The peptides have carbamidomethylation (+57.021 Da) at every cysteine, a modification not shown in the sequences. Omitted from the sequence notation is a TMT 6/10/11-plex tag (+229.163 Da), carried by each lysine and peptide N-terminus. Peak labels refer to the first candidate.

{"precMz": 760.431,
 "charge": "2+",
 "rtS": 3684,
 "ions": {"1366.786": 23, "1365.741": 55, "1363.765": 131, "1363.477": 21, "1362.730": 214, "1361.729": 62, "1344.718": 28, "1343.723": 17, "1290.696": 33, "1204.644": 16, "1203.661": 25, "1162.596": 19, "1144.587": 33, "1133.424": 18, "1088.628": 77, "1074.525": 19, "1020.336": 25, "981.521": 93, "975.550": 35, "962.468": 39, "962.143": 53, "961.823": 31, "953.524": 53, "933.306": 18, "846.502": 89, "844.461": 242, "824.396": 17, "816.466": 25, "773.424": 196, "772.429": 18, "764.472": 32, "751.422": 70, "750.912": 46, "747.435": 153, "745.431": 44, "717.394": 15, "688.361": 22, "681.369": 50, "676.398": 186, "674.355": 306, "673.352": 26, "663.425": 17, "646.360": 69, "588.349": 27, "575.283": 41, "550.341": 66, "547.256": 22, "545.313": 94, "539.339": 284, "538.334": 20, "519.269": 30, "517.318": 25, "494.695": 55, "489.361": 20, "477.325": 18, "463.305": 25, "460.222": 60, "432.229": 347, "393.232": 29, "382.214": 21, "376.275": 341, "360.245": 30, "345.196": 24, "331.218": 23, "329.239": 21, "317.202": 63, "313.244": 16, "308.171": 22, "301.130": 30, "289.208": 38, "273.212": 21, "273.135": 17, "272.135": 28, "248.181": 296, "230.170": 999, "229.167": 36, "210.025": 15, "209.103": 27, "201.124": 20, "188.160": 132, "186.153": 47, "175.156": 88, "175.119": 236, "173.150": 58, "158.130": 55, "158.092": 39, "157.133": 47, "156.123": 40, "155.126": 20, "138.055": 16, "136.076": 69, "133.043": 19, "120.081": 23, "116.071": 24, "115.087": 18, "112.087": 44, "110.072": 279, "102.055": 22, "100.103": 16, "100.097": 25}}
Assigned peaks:
y(1) +K 376.275
y(2) +Y 539.339
y(3) +H 676.398
y(4) +A 747.435
y(5) +V 846.502
y(6) +E 975.550
y(7) +L 1088.628
y(8) +D 1203.661
b(1) +S 317.202
b(2) +D 432.229
b(3) +L 545.313
b(4) +E 674.355
b(5) +V 773.424
b(6) +A 844.461
b(7) +H 981.521
b(8) +Y 1144.587
a(1) 289.208
a(3) 517.318
a(4) 646.360
a(5) 745.431
a(6) 816.466
a(7) 953.524
precursor-H2O++ 751.422
internal AH 209.103
internal HY-CO 273.135
internal HY 301.130
internal VAH 308.171
immonium E 102.055
immonium H 110.072
immonium Y 136.076
tag ion 230.170
Peptide call: SDLEVAHYK (very strong)
Mods: only the fixed ones
Formula: C63[13C]8H112N14[15N]2O20
Theoretical neutral mass: 1518.8448 Da
Intensity explained: 59%
Cleavages seen: 8 of 8
Protein match: Complement component C8 beta chain (C8B, F1N102)
Protein's organism: Bos taurus
Neutral mass: 1518.847 Da

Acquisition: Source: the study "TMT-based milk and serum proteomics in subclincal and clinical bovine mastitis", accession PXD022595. The origin of the sample is Bos taurus. BCA protein assay; 35 µg protein reduced (DTT), alkylated (IAA), acetone-precipitated, trypsin-digested; TMT sixplex labelling with pooled internal standard; DDA LC-MS/MS on Q Exactive. Sample details: material: serum. Digestion enzyme: trypsin. Analysis was carried out on Q Exactive.